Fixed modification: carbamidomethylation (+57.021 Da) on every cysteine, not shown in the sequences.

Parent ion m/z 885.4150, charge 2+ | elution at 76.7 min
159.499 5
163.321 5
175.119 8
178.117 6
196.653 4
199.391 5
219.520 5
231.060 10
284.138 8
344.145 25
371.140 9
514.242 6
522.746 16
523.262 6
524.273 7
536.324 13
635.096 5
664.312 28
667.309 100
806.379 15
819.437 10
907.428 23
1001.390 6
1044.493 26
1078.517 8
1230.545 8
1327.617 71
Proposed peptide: DDIVPWHTSMQVADR
Estimated confidence: confident
PTMs: none
Precursor error: -2.7 ppm
Explained intensity: 53%
Source protein: Palmitoyl-protein thioesterase ABHD10, mitochondrial (ABHD10, Q9NUJ1)
Position in protein: 249-263
Species: Homo sapiens
Precursor neutral mass: 1768.815 Da
Residues the ladder does not order: P5-W6, S9-D14
Assigned peaks:
mz,ion
175.119,y1+
231.060,b2+
284.138,int. PW
344.145,b3+
522.746,y9++
664.312,y11++
806.379,y7+
907.428,y8+
1044.493,y9+
1327.617,y11+

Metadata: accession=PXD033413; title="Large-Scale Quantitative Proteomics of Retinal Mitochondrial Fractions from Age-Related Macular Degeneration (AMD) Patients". Organism(s): Homo sapiens. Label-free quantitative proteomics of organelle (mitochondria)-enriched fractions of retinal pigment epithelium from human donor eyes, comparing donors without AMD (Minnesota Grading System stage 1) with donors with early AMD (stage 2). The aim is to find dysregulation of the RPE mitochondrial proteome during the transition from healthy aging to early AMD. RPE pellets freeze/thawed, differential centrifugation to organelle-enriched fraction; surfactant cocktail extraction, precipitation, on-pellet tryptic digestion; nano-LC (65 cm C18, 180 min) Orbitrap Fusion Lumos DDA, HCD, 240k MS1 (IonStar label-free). Conditions of this sample: material: retinal pigment epithelium, organelle-enriched fraction; clinical group: early AMD (Minnesota Grading System stage 2). Proteolysis: trypsin. Spectra were acquired on Orbitrap Fusion Lumos.